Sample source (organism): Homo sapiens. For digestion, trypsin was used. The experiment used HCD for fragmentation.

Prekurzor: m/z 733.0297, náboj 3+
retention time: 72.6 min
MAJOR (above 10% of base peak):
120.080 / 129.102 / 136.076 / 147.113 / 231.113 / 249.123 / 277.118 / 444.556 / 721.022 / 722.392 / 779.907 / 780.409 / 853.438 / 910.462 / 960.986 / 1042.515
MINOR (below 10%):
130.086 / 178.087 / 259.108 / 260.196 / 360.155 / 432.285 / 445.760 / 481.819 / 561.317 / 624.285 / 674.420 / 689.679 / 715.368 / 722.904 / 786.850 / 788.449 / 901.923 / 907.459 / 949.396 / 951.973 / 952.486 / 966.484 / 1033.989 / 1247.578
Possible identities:
1) (ac)-AYTNFDAERDALNIETAIK (99%)
PTMs: acetylation on the N-terminus
Monoisotopic mass: 2196.0699 Da
Precursor mass error: -1.2 ppm
Matched intensity: 78%
Observed mass: 2196.067 Da
Residues whose order the peaks leave open: A7-L12, N13-I14, T16-A17
Annotated peaks: Imm-F (120.080); y1-H2O (129.102); y1-NH3 (130.086); Imm-Y (136.076); y1 (147.113); a2 (249.123); b2-H2O (259.108); y2 (260.196); b2 (277.118); b3-H2O (360.155); y4 (432.285); y5 (561.317); y13++ (722.392); y14++ (779.907); y14++ 13C (780.409); y7 (788.449); y15++ (853.438); y16++ (910.462); y17-H2O++ (951.973); y17++ (960.986); y18++ (1042.515)